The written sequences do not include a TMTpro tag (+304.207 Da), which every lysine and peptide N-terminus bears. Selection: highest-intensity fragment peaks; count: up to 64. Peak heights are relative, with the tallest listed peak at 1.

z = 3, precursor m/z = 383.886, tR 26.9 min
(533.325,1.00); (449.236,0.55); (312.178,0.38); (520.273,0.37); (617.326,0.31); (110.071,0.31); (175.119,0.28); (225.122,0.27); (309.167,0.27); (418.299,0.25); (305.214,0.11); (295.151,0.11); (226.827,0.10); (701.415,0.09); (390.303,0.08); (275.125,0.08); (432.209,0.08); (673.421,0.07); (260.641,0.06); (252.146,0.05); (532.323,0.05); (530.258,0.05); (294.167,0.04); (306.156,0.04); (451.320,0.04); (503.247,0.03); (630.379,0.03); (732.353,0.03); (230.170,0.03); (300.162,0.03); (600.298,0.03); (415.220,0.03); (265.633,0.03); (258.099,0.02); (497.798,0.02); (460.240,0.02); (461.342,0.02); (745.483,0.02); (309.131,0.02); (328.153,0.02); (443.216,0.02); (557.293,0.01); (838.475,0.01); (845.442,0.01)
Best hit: LDPAHHR
Estimated probability: 99%
Mods: only the fixed ones | Molecular formula: C44[13C]7H81N15[15N]2O13 | Backbone bonds with an ion: 6 of 6 | Neutral mass: 1148.636 Da | Order taken from the database: none
Peak annotations: immonium H 110.071; y1 175.119; y3^2 225.122; y4^2 260.641; int HH 275.125; y2-H2O 294.167; y2-NH3 295.151; whole tag 305.214; int PAH 306.156; y5^2 309.167; y2 312.178; a1 390.303; b1 418.299; y3-NH3 432.209; int PAHH 443.216; y3 449.236; y4-NH3 503.247; y4 520.273; b2 533.325; y5-NH3 600.298; y5 617.326; b3 630.379; a4 673.421; b4 701.415; y6 732.353; b5 838.475

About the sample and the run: Digestion protease: trypsin. These spectra were measured on Orbitrap Fusion Lumos.